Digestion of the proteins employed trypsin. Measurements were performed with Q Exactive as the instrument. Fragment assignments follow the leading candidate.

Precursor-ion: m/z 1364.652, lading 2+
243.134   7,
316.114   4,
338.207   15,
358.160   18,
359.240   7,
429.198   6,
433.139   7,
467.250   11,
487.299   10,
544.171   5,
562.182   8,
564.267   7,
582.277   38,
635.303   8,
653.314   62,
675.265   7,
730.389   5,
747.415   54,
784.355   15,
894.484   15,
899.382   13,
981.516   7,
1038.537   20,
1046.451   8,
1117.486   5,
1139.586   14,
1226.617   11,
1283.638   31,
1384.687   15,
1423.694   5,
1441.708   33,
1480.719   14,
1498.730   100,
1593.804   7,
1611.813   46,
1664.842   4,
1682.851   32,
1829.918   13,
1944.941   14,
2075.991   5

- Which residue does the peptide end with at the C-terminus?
  Arginine, R.

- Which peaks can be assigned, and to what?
  359.240 -> y3 +ALR | 487.299 -> y5 +GA | 747.415 -> y7 +PY | 894.484 -> y8 +F | 981.516 -> y9 +S | 1038.537 -> y10 +G | 1139.586 -> y11 +T | 1226.617 -> y12 +S | 1283.638 -> y13 +G | 1384.687 -> y14 +T | 1441.708 -> y15 +G | 1498.730 -> y16 +G | 1611.813 -> y17 +L | 1682.851 -> y18 +A | 1829.918 -> y19 +F | 1944.941 -> y20 +D | 2075.991 -> y21 +M | 338.207 -> b3 +[-17.0265]-QIL | 467.250 -> b4 +E | 582.277 -> b5 +D | 653.314 -> b6 +A | 784.355 -> b7 +M | 899.382 -> b8 +D | 1046.451 -> b9 +F | 1117.486 -> b10 +A | 730.389 -> y7-NH3 | 1423.694 -> y15-H2O | 1480.719 -> y16-H2O | 1593.804 -> y17-H2O | 1664.842 -> y18-H2O | 564.267 -> b5-H2O | 635.303 -> b6-H2O | 243.134 -> int. LE | 316.114 -> int. EDA | 358.160 -> int. LED | 429.198 -> int. LEDA | 433.139 -> int. DAMD

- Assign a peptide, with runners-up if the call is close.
  [-17.0265]-QILEDAMDFALGGTGSTGSFPYGAALR
Chance of being right: 0.99
Alternative assignments: none

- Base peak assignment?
  The ion y16 gives the peak at m/z 1498.730; it corresponds to the last 16 residues (GGTGSTGSFPYGAALR), charge 1+.

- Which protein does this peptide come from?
  Putative 5'-nucleotidase (TPHV1_50079, A0A0B7GVV9, Treponema phagedenis), residues 478 to 504 (shared; other genes: 1).

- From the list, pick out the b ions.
  b3, b4, b5, b6, b7, b8, b9 and b10.